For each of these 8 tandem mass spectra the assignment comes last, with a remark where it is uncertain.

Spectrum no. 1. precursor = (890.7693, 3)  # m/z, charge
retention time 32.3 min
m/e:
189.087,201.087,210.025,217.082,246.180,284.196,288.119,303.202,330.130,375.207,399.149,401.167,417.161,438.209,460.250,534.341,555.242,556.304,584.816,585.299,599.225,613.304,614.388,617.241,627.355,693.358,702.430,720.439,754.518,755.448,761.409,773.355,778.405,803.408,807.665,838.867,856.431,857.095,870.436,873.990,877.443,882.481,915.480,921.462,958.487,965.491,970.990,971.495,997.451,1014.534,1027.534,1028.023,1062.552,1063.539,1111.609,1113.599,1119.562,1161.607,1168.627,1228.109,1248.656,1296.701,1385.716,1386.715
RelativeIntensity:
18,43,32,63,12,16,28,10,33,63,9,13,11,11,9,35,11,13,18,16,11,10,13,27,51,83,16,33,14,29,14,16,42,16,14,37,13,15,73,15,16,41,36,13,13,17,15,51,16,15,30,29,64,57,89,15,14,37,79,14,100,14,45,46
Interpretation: SEAEEAITSFNGHK(cm)PPGSSEPITVK (0.35)
Peak assignments: 189.087 a2; 217.082 b2; 246.180 y2; 288.119 b3; 399.149 b4-18; 417.161 b4; 556.304 y11^2+; 599.225 b6-18; 617.241 b6; 803.408 y15^2+; 970.990 y18^2+; 1014.534 y10; 1027.534 y19^2+; 1111.609 y11

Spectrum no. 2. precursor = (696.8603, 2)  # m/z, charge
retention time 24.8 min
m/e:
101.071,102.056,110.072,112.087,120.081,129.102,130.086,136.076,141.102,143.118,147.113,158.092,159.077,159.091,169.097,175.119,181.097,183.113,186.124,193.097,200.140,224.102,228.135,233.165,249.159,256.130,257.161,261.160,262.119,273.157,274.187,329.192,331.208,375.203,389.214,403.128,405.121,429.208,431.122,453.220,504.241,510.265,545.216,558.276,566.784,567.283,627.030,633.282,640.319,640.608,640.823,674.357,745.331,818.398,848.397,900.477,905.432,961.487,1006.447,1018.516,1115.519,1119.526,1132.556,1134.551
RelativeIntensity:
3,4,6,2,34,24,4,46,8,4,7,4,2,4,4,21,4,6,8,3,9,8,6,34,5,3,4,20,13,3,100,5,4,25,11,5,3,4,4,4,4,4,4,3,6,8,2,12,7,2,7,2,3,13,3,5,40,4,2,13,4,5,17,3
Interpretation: LFNLSK(cam)EDDVR (0.75)
Peak assignments: 102.056 Imm-E; 112.087 Imm-R-17; 120.081 Imm-F; 158.092 y1-17; 175.119 y1; 200.140 int NL-28; 228.135 int NL; 233.165 a2; 257.161 y2-17; 261.160 b2; 262.119 int FN; 273.157 int SK(cam); 274.187 y2; 375.203 b3; 389.214 y3; 453.220 y7^2+; 504.241 y4; 558.276 y9-17^2+; 566.784 y9^2+; 633.282 y5; 640.319 y10^2+; 640.823 y10^2+ iso1; 818.398 y6; 905.432 y7; 1018.516 y8; 1119.526 b9; 1132.556 y9

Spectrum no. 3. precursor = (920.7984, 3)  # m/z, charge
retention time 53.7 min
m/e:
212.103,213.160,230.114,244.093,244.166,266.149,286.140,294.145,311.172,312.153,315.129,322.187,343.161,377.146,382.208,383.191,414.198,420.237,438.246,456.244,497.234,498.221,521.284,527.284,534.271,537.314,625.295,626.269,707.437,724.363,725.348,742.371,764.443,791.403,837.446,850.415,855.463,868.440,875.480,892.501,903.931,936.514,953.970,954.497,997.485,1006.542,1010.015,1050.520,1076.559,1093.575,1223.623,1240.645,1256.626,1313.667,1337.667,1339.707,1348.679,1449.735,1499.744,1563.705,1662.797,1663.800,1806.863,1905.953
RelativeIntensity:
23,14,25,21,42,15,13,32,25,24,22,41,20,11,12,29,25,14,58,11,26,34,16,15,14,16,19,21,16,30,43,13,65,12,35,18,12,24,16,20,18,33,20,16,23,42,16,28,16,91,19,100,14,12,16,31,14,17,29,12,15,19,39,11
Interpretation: QTVADQVLVGSYC(cam)VFSNQGGLVH(cam)PK (0.75)
Peak assignments: 212.103 b2-18; 213.160 int VL; 230.114 b2; 244.093 int DQ; 244.166 y2; 286.140 int VAD; 311.172 b3-18; 312.153 b3-17; 315.129 int ADQ; 343.161 int DQV; 382.208 b4-18; 383.191 b4-17; 414.198 int VADQ; 420.237 y3-18; 438.246 y3; 456.244 int DQVL; 497.234 b5-18; 498.221 b5-17; 537.314 y4; 625.295 b6-18; 724.363 b7-18; 725.348 b7-17; 742.371 b7; 764.443 y7; 837.446 b8-18; 855.463 b8; 875.480 y8-17; 892.501 y8; 903.931 y16^2+; 936.514 b9-18; 1006.542 y9; 1010.015 y18^2+; 1076.559 y10-17; 1093.575 y10; 1223.623 y11-17; 1240.645 y11; 1339.707 y12; 1499.744 y13; 1662.797 y14; 1663.800 y14 iso1; 1806.863 y16

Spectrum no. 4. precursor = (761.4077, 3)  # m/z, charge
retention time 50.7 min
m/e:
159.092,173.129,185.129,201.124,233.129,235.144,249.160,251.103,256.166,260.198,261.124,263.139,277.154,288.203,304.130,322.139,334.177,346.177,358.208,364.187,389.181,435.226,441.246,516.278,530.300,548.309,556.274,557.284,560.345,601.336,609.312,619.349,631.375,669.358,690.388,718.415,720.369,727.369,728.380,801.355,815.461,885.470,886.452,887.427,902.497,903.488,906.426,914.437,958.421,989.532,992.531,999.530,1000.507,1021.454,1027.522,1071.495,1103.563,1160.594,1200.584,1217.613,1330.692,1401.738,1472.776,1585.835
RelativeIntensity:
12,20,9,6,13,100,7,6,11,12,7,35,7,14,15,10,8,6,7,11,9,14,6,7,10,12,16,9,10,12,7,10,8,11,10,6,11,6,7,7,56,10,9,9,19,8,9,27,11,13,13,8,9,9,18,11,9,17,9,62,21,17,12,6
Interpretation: YVASYLLAALGGNSSPSAK(cam)DIK (0.50); YVASYLLAALGGNSSPSAKD(cam)IK (0.25)
Peak assignments for the leading candidate: 185.129 int LA; 235.144 a2; 249.160 int YL-28; 251.103 int SY; 256.166 int LAA; 260.198 y2; 263.139 b2; 277.154 int YL; 304.130 int ASY-18; 322.139 int ASY; 334.177 b3; 346.177 int SYL-18; 364.187 int SYL; 435.226 int ASYL; 441.246 int PSAK(cam); 556.274 int PSAK(cam)D; 560.345 y4; 609.312 y12^2+; 631.375 y5; 669.358 int PSAK(cam)DI; 718.415 y6; 728.380 y15-17^2+; 815.461 y7; 885.470 y8-17; 902.497 y8; 989.532 y9; 1103.563 y10; 1160.594 y11; 1200.584 y12-17; 1217.613 y12; 1330.692 y13; 1401.738 y14; 1472.776 y15; 1585.835 y16

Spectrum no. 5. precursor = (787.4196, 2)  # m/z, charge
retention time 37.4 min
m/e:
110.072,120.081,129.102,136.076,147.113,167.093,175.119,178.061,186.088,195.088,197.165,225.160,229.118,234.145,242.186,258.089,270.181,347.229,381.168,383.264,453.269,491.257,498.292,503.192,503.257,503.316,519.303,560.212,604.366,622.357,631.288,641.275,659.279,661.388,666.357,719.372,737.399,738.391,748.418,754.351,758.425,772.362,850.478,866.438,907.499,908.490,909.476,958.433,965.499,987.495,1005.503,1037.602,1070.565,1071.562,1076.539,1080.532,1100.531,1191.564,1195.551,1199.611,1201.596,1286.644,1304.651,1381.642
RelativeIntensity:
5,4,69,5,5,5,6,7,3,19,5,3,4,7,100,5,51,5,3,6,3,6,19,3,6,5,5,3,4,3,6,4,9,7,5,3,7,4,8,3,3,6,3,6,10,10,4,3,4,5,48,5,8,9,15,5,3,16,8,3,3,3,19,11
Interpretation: (cam)-VLLDAPC(cam)SGTGVISK (0.65)
Peak assignments: 129.102 a1; 147.113 y1; 229.118 int LD; 234.145 y2; 242.186 a2; 258.089 int PC(cam); 270.181 b2; 347.229 y3; 383.264 b3; 498.292 b4; 503.192 int PC(cam)SGT; 503.257 y10^2+; 503.316 y5; 560.212 int PC(cam)SGTG; 604.366 y6; 661.388 y7; 748.418 y8; 987.495 y10-18; 1005.503 y10; 1076.539 y11; 1191.564 y12; 1286.644 y13-18; 1304.651 y13

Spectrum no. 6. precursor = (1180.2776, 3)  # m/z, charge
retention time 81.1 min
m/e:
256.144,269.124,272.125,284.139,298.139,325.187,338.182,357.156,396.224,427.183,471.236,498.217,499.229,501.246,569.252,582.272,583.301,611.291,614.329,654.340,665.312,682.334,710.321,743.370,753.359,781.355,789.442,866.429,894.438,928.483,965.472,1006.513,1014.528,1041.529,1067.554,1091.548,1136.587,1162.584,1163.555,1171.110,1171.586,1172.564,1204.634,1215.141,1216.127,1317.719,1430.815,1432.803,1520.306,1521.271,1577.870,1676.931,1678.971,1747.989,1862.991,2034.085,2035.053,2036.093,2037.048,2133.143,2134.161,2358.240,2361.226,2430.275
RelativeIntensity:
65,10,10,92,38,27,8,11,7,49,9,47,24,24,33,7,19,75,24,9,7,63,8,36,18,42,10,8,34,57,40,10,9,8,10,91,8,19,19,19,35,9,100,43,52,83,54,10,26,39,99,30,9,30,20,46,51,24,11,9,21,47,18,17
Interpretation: NTPWPEAEAIAPQVGNDAVFLILYK(cm)ELYYR (0.35)
Peak assignments: 338.182 y2; 471.236 a4; 499.229 b4; 501.246 y3; 614.329 y4; 743.370 y5; 1067.554 y17^2+; 1171.110 y19-18^2+; 2035.053 y16; 2430.275 y20

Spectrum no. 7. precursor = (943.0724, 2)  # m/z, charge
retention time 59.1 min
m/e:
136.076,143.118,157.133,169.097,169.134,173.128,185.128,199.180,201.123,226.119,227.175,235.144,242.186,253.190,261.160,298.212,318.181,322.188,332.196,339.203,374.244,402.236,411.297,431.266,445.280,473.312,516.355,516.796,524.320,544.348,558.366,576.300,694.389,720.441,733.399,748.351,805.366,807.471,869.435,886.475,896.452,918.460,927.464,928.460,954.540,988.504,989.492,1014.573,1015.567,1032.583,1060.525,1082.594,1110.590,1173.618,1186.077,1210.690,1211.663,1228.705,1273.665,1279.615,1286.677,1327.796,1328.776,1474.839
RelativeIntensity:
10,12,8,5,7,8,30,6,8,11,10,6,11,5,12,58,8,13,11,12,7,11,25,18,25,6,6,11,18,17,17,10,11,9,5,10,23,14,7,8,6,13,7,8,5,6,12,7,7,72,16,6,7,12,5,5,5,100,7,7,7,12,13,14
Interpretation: AIIIFVPVPQLK(cam)SFQK (0.45); AIIIFVPVPQLKSFQK(cam) (0.15)
Peak assignments for the leading candidate: 157.133 a2; 185.128 b2; 199.180 int II-28; 226.119 int PQ; 227.175 int II; 261.160 int IF; 298.212 b3; 339.203 int PQL; 374.244 int IIF; 411.297 b4; 473.312 int IIFV; 516.796 y8^2+; 524.320 int PQLK(cam); 558.366 b5; 694.389 y5; 720.441 int PVPQLK(cam); 807.471 y6; 1014.573 y8-18; 1032.583 y8; 1210.690 y10-18; 1228.705 y10; 1474.839 y12

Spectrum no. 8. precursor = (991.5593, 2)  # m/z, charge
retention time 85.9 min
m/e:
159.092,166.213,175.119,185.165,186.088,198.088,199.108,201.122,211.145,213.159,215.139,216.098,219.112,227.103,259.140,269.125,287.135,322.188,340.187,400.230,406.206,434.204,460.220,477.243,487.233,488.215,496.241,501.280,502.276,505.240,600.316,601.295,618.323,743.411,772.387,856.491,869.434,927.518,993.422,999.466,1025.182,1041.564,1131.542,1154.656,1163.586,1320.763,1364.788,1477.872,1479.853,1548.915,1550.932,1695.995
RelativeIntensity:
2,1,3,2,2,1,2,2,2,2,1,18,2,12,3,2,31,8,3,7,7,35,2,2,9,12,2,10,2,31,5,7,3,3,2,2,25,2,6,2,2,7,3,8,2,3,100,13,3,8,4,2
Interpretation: (cam)-TGAFALPILNALLETPQR (0.65)
Peak assignments: 175.119 y1; 186.088 int NA; 198.088 b2-18; 199.108 int TP; 211.145 int LP; 216.098 b2; 219.112 int AF; 259.140 a3; 269.125 b3-18; 287.135 b3; 400.230 y3; 406.206 a4; 434.204 b4; 477.243 a5; 487.233 b5-18; 501.280 y4; 505.240 b5; 600.316 b6-18; 618.323 b6; 743.411 y6; 856.491 y7; 927.518 y8; 1041.564 y9; 1154.656 y10; 1364.788 y12; 1477.872 y13; 1548.915 y14; 1695.995 y15

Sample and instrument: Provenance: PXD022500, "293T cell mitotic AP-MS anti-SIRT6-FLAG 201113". Biological source: Homo sapiens. Recorded for this sample: strain: HEK293T; material: cells; treatment: paclitaxel (mitotic arrest); time: mitosis; medium: DMEM with 10% fetal bovine serum; extract: anti-FLAG immunoprecipitation, in-gel digest. Proteolysis: trypsin. Spectra were recorded on Q Exactive HF using HCD fragmentation.